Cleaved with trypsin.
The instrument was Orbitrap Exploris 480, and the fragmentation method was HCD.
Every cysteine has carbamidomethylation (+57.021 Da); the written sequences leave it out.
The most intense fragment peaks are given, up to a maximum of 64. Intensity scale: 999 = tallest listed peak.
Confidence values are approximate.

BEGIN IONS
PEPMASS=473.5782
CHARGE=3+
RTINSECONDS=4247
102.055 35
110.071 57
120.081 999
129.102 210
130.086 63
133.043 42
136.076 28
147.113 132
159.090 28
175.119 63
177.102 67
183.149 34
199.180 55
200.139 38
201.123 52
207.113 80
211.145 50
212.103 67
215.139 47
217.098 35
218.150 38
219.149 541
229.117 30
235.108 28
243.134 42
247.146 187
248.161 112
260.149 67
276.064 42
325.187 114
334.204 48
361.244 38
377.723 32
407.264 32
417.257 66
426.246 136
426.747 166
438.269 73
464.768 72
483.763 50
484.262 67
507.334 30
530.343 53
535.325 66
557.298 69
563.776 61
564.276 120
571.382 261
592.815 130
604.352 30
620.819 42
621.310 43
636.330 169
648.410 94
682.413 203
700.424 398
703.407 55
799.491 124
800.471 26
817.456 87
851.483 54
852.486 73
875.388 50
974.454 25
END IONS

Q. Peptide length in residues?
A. Number of residues: 13.

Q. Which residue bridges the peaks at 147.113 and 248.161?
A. Here the gap is 101.048, a match for threonine (T) with its residue mass of 101.048.

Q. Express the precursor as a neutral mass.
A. 1417.713 Da; that is (m/z − 1.00728) times 3.

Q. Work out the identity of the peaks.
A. [(147.113, "y1 +K"), (248.161, "y2 +T"), (483.763, "y9 2+"), (557.298, "y10 2+ +F"), (592.815, "y11 2+ +A"), (636.330, "y12 2+ +S"), (235.108, "b2 +FS"), (129.102, "y1-H2O"), (130.086, "y1-NH3"), (217.098, "b2-H2O"), (207.113, "a2"), (212.103, "int PGG"), (120.081, "imm. F")]

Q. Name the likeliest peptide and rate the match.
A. FSAFGRFPGGFTK (prob. 99%)
Probably co-isolated: IPNLPIICDPSHIGGKR (4+, m/z 472.51): y1 175.119, b2 211.145, b3 325.187, y4 417.257, b4 438.269, y5 530.343, b5 535.325, b6 648.410, y8 851.483